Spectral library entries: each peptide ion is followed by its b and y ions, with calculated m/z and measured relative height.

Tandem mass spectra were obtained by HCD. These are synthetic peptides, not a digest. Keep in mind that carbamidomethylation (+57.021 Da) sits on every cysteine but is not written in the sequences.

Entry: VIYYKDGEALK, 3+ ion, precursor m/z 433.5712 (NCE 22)
147.1128 20 y1
213.1598 110 b2
380.7136 30 y7(2+)
462.2453 70 y8(2+)
517.2980 10 y5
543.7769 999 y9(2+)
600.3190 180 y10(2+)
632.3250 30 y6
760.4199 50 y7
923.4833 20 y8

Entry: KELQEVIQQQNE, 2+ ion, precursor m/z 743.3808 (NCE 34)
148.0604 280 y1
258.1448 130 b2
262.1034 759 y2
364.2029 90 b6(2+)
371.2289 210 b3
390.1619 220 y3
420.7449 70 b7(2+)
484.7742 60 b8(2+)
499.2875 220 b4
518.2205 90 y4
548.8035 60 b9(2+)
612.8328 50 b10(2+)
646.2791 50 y5
669.8542 10 b11(2+)
727.3985 999 b6
759.3632 20 y6
840.4825 779 b7
968.5411 330 b8
1096.5997 140 b9
1224.6583 40 b10

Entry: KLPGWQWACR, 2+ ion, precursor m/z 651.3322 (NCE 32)
175.1190 40 y1
242.1863 80 b2
335.1496 30 y2
406.1867 70 y3
453.7056 20 y6(2+)
530.7427 999 y8(2+)
587.2847 70 y9(2+)
592.2661 190 y4
720.3246 160 y5
906.4039 90 y6
963.4254 230 y7
1060.4781 799 y8
1173.5623 70 y9

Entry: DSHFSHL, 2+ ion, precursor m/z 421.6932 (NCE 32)
132.1019 290 y1
203.0663 70 b2
269.1608 819 y2
320.6637 999 y5(2+)
340.1252 559 b3
356.1459 200 b6(2+)
356.1928 440 y3
364.1797 320 y6(2+)
487.1936 310 b4
503.2613 699 y4
574.2256 370 b5
640.3202 180 y5
711.2845 100 b6
727.3522 30 y6

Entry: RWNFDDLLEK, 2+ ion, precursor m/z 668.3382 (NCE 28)
147.1128 559 y1
276.1554 480 y2
389.2395 170 y3
417.6801 50 b6(2+)
457.2306 40 b3
502.3235 370 y4
530.7642 40 b8(2+)
604.2991 50 b4
617.3505 180 y5
719.3260 320 b5
834.3529 979 b6
947.4370 909 b7
1060.5210 999 b8
1179.5681 50 y9
1189.5636 759 b9

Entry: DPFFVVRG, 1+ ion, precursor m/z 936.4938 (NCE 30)
360.1554 30 b3
507.2238 40 b4
606.2922 40 b5
821.4669 999 y7

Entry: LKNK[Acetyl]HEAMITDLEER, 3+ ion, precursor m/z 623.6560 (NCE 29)
175.1190 80 y1
242.1863 40 b2
304.1616 170 y2
332.2005 60 b5(2+)
356.2292 10 b3
381.6851 30 y6(2+)
396.7218 240 b6(2+)
432.2403 420 b7(2+)
433.2041 100 y3
438.2271 10 y7(2+)
497.7606 440 b8(2+)
546.2882 310 y4
554.3026 240 b9(2+)
604.8264 60 b10(2+)
661.3151 340 y5
662.3399 190 b11(2+)
663.3937 70 b5
672.3167 60 y11(2+)
718.8820 10 b12(2+)
757.3694 20 y12(2+)
762.3629 999 y6
783.4033 10 b13(2+)
792.4363 30 b6
814.3909 210 y13(2+)
863.4734 90 b7
875.4469 390 y7
878.4384 70 y14(2+)
994.5139 200 b8
1006.4874 190 y8
1077.5245 160 y9
1107.5979 50 b9
1206.5671 50 y10
1343.6260 10 y11

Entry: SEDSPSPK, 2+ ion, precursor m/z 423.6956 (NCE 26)
147.1128 10 y1
217.0819 360 b2
244.1656 150 y2
331.1976 40 y3
332.1089 70 b3
419.1409 20 b4
428.2504 130 y4
515.2824 220 y5
630.3093 999 y6
759.3519 70 y7

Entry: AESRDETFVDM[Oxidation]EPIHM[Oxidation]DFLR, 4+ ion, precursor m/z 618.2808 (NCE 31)
175.1190 200 y1
201.0870 200 b2
288.2030 50 y2
344.6485 30 b6(2+)
395.1723 100 b7(2+)
417.7000 200 y6(2+)
435.2714 270 y3
444.2201 20 b4
468.7065 20 b8(2+)
474.2420 30 y7(2+)
512.2391 30 y12(3+)
522.7684 589 y8(2+)
550.2984 110 y4
559.2471 80 b5
561.2620 70 y13(3+)
587.2897 90 y9(2+)
660.8074 330 y10(2+)
688.2897 390 b6
697.3338 170 y5
718.3209 999 y11(2+)
757.3454 180 y18(3+)
767.8550 509 y12(2+)
789.3373 949 b7
834.3927 280 y6
841.3893 90 y13(2+)
936.4058 859 b8
947.4767 70 y7
1035.4741 90 b9
1044.5295 330 y8
1150.5011 30 b10
1173.5721 30 y9